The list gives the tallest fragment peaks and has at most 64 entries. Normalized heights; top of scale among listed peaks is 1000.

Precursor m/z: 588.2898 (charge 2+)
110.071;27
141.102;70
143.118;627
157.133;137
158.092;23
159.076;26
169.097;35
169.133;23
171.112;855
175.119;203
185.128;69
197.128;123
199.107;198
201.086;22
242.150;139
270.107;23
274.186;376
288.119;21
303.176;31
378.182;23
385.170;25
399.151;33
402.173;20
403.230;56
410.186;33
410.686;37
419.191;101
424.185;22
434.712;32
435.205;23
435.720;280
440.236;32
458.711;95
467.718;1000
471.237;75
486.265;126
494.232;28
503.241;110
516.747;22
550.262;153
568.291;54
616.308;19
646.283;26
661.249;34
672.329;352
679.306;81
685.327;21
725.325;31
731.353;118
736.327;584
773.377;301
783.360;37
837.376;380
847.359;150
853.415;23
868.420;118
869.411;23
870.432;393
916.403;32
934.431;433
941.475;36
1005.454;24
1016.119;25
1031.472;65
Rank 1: GLAPTGEM[Oxidation]EVR
Reliability: firm, 99%
Mods: oxidation on M8 | Chemical formula: C48H82N14O18S | Calculated mass: 1174.5652 Da | Error: -0.1 ppm | Matched intensity: 83% | Precursor neutral mass: 1174.565 Da | Order not fixed by the main ion series: G1-L2
Labelled peaks: 141.102 (internal AP-CO), 143.118 (a2), 158.092 (y1-NH3), 159.076 (internal TG), 169.097 (internal AP), 171.112 (b2), 175.119 (y1), 199.107 (internal PT), 242.150 (b3), 270.107 (internal TGE-H2O), 274.186 (y2), 288.119 (internal TGE), 385.170 (internal PTGE), 403.230 (y3), 410.186 (y7-H2O 2+), 419.191 (y7 2+), 435.720 (y8-CH4SO 2+), 458.711 (y8-H2O 2+), 467.718 (y8 2+), 471.237 (y9-CH4SO 2+), 486.265 (y4-CH4SO), 494.232 (y9-H2O 2+), 503.241 (y9 2+), 550.262 (y4), 661.249 (internal PTGEM[Oxidation]E), 672.329 (y6-CH4SO), 679.306 (y5), 736.327 (y6), 773.377 (y7-CH4SO), 837.376 (y7), 870.432 (y8-CH4SO), 934.431 (y8)
Likely interfering peptide: LAQSAEMYHYQHQR, charge 3, m/z 587.94; its peaks: 185.128 (b2), 303.176 (y2), 440.236 (y3), 568.291 (y4), 731.353 (y5), 868.420 (y6), 1031.472 (y7)

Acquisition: Sample: Homo sapiens. Dissociation method: HCD.